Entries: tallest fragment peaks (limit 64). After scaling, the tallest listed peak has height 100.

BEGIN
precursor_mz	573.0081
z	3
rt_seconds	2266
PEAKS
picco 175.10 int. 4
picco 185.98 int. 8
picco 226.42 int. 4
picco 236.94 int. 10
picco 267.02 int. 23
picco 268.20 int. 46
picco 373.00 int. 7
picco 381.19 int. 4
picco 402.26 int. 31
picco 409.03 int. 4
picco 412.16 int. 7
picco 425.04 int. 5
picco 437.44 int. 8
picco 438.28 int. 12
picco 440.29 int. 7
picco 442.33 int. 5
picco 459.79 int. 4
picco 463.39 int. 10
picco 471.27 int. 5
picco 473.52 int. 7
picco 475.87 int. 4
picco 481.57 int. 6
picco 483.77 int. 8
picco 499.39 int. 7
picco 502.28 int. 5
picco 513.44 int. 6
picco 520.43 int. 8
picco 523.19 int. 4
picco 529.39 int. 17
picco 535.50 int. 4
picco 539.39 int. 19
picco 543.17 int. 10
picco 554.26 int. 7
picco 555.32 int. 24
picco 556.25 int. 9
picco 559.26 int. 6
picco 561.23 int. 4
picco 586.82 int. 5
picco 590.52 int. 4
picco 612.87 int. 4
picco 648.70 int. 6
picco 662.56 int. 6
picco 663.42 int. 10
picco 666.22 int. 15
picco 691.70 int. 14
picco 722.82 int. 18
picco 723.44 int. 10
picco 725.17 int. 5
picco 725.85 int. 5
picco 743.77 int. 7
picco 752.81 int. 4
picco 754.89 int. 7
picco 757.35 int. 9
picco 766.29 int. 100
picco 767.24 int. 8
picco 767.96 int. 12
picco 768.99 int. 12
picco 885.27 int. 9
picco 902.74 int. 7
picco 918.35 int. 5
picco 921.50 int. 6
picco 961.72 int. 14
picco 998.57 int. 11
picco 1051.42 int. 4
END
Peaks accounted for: y1 175.10 | y4 520.43 | y8 961.72 | y8^2 481.57 | y14^2 766.29 | b11^2 535.50 | y4-H2O 502.28 | b6-NH3 555.32 | b6-NH3 M+1 556.25
Sequence: GKSIGEAISILKFTPR
How sure: secure, 99%
Not ruled out: -
Mods: none
Formula: C78H133N21O22
Error: +5.3 ppm
Explained intensity: 26%
Cleavages seen: 5 of 15
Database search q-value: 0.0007
Protein match: Large ribosomal subunit protein uL22 (rplV, A0A2T5IP96)
Protein's organism: Trichococcus patagoniensis
Measured neutral mass: 1716.002 Da

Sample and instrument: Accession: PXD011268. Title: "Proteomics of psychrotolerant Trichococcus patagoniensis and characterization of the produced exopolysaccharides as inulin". Material from Trichococcus patagoniensis was analysed. The sample: strain: DSM 18806T; material: cells; treatment: growth at 0 °C; extract: French press lysate, in-gel tryptic digest; fraction: gel slice d. The digesting enzyme was trypsin. Instrument = LTQ Orbitrap; fragmentation = CID. The fragment scans are low resolution (about ±0.5 m/z).